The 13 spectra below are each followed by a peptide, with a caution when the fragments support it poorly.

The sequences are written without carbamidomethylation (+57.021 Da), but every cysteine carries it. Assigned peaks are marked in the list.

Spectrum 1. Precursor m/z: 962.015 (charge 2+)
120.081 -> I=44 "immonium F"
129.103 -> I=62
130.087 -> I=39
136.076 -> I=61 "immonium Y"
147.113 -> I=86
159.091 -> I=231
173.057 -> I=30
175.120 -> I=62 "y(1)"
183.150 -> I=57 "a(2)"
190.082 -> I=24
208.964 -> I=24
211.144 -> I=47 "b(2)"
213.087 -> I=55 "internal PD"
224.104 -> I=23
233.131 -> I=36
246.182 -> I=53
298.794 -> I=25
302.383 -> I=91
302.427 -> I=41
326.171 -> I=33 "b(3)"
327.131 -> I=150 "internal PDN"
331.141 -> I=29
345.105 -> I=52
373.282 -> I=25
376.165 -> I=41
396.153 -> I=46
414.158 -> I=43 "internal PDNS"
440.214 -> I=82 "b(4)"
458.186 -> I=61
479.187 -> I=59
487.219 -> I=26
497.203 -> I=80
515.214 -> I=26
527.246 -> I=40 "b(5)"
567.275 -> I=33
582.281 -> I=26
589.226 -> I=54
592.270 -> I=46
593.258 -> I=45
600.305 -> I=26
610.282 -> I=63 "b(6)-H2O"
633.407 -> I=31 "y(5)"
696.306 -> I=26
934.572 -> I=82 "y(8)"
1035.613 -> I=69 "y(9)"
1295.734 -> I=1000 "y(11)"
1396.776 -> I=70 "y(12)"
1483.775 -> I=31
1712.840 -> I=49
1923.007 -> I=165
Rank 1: LPDNSTPYTSTIVFLVR
Confidence: 99%
Modified residues: none | Theoretical neutral mass: 1922.0149 Da | Residues whose order the peaks leave open: L1-P2, P7-Y8, S10-I12, V13-V16

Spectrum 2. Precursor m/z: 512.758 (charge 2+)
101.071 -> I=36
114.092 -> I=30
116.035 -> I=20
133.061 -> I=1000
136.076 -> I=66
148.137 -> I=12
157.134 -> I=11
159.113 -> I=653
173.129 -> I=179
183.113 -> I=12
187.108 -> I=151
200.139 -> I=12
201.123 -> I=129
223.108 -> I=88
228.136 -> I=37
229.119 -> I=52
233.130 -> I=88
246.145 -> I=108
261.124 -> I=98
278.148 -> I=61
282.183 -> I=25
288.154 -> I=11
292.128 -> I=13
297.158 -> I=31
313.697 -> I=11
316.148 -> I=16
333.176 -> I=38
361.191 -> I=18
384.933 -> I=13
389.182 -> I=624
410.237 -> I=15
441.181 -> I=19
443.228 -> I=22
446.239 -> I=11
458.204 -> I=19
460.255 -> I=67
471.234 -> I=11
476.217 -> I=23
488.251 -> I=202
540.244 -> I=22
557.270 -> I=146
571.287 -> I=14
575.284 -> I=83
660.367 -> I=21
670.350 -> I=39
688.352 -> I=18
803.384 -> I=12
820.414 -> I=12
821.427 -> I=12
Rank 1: no reliable match

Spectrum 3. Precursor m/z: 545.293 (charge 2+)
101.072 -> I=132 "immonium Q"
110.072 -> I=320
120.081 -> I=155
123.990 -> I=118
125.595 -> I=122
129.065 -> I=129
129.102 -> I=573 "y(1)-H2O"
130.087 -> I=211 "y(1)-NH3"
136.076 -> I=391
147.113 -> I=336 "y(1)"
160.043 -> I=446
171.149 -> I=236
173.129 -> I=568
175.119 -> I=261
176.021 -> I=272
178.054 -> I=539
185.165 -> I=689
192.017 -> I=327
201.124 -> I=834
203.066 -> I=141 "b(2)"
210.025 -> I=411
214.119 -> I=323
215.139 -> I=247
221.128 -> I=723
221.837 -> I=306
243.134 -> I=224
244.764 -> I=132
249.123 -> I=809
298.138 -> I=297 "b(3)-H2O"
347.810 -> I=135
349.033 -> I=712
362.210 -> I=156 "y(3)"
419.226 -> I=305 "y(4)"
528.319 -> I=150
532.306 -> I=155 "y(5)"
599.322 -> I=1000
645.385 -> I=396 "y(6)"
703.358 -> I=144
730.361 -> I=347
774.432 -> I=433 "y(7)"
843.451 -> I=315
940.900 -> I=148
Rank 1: DSLELIGSQK
Confidence: 99%
Modified residues: none | Theoretical neutral mass: 1088.5714 Da | Residues whose order the peaks leave open: D1-S2, S8-Q9

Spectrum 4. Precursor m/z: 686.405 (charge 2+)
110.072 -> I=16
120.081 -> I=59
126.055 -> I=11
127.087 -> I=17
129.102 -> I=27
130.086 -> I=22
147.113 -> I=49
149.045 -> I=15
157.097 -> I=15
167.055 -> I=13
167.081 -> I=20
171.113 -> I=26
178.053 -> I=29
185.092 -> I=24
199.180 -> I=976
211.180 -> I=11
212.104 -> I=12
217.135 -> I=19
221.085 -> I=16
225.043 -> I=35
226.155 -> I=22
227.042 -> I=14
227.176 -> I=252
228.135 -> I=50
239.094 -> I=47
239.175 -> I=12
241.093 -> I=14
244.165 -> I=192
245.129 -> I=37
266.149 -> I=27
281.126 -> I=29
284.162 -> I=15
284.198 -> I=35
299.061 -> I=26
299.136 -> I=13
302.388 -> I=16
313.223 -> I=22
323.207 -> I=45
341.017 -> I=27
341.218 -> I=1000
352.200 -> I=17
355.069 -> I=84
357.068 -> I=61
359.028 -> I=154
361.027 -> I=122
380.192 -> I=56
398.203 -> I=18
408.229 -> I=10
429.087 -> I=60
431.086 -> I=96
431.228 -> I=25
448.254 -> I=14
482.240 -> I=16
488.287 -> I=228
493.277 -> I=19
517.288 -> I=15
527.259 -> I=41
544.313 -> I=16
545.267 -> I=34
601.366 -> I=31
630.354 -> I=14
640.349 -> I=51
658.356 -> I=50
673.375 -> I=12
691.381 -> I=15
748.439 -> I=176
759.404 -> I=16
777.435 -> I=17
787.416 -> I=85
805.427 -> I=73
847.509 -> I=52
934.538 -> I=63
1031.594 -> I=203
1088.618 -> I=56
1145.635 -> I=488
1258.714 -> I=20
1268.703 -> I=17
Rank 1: no peptide assigned

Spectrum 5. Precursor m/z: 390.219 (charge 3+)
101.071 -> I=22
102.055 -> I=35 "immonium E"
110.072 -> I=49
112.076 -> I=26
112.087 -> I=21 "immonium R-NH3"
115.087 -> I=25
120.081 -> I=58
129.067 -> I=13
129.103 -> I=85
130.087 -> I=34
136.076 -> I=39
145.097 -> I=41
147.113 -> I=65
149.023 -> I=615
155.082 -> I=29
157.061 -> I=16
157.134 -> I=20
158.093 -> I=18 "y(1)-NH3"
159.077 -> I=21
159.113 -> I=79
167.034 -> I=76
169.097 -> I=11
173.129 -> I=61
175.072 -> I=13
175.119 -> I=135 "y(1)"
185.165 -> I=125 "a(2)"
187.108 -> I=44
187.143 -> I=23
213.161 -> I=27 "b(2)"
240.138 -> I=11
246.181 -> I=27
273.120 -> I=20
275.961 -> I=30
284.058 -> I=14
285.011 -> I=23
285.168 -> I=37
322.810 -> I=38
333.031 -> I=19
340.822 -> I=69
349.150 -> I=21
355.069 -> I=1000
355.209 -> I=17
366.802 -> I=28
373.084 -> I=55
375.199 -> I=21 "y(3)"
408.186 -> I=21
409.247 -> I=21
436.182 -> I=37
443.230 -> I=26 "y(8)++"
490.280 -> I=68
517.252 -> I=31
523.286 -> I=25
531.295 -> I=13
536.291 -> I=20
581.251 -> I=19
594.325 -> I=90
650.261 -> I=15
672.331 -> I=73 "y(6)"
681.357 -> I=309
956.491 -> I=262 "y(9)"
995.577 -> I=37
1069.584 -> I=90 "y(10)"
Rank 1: VLAGRPAEAER
Confidence: 90%
Modified residues: none | Theoretical neutral mass: 1167.6360 Da | Residues whose order the peaks leave open: G4-R5, P6-E8, A9-E10

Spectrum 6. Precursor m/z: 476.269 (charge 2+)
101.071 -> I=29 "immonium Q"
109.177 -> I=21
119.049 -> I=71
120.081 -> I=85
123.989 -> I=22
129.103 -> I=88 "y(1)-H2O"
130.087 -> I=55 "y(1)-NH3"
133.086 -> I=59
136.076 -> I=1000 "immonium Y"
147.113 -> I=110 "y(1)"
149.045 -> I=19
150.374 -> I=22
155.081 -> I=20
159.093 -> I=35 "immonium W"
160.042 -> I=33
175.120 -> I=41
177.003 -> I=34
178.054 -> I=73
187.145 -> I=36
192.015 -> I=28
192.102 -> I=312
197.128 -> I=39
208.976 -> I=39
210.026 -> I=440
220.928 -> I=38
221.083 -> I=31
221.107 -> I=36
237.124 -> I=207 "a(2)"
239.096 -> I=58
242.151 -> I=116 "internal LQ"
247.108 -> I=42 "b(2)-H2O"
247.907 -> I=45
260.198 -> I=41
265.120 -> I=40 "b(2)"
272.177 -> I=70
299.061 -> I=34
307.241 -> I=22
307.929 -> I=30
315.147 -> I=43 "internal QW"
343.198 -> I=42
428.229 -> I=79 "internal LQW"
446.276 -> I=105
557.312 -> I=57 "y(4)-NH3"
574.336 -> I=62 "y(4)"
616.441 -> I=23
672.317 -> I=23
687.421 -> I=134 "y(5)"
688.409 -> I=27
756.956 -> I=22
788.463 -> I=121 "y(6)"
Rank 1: YTLLQWK
Confidence: 60%
Next best: something else [40%]

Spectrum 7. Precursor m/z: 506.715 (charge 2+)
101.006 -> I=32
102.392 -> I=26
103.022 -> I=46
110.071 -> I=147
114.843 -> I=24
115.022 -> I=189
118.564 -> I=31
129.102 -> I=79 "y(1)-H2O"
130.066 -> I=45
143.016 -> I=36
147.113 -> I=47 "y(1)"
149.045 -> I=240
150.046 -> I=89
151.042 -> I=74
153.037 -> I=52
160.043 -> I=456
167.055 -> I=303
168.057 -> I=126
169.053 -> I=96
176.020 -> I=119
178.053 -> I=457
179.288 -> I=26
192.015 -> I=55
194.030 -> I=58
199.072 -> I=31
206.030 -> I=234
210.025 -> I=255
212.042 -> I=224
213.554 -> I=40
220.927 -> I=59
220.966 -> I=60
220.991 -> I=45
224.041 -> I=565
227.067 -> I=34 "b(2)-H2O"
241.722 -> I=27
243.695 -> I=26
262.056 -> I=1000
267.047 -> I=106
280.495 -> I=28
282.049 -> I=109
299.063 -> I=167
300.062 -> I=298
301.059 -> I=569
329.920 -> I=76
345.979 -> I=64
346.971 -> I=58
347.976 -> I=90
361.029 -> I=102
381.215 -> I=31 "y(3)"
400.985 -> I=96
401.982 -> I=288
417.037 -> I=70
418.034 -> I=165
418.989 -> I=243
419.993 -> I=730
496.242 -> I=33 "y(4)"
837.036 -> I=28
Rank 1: EDGSQDSFK
Confidence: 50%
Next best: something else [50%]

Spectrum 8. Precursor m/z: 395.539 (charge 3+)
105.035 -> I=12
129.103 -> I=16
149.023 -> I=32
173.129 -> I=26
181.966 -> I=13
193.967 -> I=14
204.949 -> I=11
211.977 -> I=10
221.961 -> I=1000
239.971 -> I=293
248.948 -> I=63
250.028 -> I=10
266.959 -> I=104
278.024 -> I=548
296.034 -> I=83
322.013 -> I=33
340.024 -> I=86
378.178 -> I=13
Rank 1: none found

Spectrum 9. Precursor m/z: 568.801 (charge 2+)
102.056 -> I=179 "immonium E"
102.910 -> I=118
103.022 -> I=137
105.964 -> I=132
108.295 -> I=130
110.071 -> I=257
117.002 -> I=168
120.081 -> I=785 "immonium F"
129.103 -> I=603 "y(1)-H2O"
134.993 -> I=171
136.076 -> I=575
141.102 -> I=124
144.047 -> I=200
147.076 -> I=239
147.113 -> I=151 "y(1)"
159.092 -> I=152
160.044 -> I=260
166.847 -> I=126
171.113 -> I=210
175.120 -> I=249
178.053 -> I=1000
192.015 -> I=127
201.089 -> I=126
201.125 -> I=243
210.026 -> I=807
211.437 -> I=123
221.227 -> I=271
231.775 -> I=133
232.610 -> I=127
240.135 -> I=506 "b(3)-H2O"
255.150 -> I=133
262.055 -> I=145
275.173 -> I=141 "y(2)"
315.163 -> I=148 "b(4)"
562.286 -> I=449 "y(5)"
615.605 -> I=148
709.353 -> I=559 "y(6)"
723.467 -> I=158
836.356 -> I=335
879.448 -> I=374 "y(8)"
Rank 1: GSLGLFSAEQK
Confidence: 95%
Modified residues: none | Theoretical neutral mass: 1135.5873 Da | Residues whose order the peaks leave open: G1-L3, S7-E9

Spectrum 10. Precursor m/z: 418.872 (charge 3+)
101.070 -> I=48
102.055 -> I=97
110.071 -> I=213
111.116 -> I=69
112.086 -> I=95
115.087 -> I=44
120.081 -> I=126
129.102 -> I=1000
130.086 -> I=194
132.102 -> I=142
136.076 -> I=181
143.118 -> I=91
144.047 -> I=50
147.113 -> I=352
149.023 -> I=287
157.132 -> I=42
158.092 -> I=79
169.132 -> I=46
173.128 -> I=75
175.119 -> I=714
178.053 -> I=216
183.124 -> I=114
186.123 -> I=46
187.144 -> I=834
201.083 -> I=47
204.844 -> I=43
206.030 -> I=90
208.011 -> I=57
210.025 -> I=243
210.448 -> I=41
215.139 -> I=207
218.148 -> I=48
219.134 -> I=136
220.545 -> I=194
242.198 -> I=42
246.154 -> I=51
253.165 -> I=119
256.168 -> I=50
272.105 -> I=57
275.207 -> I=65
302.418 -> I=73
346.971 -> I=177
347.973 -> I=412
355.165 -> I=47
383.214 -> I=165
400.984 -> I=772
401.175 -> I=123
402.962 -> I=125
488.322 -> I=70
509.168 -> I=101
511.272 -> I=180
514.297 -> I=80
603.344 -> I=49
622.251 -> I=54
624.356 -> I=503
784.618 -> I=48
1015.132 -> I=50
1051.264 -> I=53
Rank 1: none found

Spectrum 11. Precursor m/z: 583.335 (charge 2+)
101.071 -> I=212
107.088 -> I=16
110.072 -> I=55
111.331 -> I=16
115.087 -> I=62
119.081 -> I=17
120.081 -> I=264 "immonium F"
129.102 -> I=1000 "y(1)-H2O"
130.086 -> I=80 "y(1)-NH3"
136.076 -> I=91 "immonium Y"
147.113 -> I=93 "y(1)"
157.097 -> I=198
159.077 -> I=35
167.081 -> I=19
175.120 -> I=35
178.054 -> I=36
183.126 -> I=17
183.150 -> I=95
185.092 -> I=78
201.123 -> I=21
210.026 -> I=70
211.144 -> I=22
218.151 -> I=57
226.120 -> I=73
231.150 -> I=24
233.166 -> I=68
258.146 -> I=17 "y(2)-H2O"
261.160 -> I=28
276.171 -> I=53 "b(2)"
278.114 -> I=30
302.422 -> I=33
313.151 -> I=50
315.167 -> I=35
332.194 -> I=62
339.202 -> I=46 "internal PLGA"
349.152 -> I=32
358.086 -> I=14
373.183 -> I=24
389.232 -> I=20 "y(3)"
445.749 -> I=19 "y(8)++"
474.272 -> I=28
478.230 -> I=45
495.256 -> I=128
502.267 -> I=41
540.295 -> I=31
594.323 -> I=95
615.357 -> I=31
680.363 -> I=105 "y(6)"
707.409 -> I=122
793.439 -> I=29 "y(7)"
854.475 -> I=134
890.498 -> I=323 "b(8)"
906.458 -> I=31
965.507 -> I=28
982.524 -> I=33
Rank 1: FKPLGAYLEK
Confidence: 90%
Modified residues: none | Theoretical neutral mass: 1164.6543 Da | Residues whose order the peaks leave open: F1-K2, G5-Y7

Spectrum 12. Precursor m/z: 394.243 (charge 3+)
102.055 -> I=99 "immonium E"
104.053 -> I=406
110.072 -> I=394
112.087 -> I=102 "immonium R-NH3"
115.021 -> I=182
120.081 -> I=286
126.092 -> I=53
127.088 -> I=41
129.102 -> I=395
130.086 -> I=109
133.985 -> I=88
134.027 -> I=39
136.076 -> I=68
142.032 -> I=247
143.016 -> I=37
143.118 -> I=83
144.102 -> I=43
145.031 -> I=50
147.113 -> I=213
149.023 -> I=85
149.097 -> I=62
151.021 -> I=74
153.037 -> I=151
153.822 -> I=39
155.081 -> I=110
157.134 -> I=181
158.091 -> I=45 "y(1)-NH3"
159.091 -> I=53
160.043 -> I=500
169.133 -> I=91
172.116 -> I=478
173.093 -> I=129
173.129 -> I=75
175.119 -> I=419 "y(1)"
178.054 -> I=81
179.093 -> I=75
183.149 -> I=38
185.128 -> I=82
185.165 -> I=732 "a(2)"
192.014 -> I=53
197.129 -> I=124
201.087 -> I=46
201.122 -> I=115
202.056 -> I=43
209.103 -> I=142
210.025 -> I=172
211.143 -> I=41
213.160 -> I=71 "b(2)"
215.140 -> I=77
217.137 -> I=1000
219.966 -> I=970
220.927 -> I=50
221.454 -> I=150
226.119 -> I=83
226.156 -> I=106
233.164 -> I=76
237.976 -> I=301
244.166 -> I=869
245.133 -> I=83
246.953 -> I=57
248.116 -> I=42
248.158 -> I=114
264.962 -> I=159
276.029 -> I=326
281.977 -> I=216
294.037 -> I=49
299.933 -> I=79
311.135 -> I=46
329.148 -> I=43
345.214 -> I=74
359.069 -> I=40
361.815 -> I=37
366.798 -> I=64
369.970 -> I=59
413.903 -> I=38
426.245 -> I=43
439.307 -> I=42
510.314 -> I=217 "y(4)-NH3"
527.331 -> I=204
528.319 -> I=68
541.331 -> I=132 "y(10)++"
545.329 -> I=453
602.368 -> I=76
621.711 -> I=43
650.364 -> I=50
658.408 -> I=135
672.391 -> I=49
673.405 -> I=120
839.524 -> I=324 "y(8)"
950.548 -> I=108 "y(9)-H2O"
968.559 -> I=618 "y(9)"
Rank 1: VIEAAGLPVRR
Confidence: 55%
Next best: something else [45%]

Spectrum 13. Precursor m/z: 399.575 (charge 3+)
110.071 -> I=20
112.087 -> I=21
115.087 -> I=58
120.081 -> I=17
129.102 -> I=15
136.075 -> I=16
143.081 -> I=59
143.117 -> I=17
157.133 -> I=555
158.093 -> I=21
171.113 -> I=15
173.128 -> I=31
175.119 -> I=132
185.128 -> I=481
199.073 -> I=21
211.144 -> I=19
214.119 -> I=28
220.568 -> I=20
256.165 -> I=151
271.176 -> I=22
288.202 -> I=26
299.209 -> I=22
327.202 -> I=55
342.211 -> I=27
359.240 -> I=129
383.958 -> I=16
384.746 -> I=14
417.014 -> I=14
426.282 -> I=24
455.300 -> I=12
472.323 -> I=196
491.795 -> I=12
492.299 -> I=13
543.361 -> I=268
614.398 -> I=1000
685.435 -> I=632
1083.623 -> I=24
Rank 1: unidentified

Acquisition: Cleavage enzyme: trypsin. MS used: Orbitrap Fusion. Where isotope peaks gave a fragment's charge, it was converted to its singly charged m/z.